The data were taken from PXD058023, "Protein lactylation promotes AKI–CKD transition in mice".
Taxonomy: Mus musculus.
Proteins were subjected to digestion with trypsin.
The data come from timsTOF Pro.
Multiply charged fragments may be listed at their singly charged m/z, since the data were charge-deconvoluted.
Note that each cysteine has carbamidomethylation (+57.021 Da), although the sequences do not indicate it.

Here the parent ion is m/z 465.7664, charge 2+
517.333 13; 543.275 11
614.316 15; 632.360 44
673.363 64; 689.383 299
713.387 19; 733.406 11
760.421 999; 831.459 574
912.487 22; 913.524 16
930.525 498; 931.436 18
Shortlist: {"VAAGDK(+72.02)VAK": 0.75}
Measured neutral mass: 929.518 Da
Fragment annotation: 517.333 = y4, 632.360 = y5, 689.383 = y6, 760.421 = y7, 831.459 = y8, 614.316 = b6, 713.387 = b7, 930.525 = precursor